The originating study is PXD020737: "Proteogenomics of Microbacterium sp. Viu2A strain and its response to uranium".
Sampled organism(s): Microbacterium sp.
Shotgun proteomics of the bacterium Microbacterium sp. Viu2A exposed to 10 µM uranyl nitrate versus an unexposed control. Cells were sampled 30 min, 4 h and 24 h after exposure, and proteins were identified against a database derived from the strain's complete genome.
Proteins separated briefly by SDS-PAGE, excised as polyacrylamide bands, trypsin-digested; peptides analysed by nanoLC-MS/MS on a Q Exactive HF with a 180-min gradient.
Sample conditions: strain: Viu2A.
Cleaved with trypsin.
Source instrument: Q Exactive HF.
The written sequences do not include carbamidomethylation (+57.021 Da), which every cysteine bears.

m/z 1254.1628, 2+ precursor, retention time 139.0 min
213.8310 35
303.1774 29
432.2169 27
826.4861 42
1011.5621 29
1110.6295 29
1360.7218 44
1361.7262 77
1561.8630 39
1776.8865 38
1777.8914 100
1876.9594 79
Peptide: GVFTNIVSETVSYVNAPLLAEQR
Confidence: good, 90%
PTMs: none
Calculated monoisotopic mass: 2506.3068 Da
Mass error: +1.7 ppm
Explained intensity: 42%
Bonds covered: 7 of 22
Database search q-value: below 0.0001
Measured neutral mass: 2506.311 Da
Order not shown by the fragments: G1-V7, S8-V11, S12-Y13, N15-A16, P17-A20, Q22-R23
Labelled peaks: 1360.7218 = y12; 826.4861 = y7; 1776.8865 = y16; 1110.6295 = y10; 303.1774 = y2; 1011.5621 = y9; 432.2169 = y3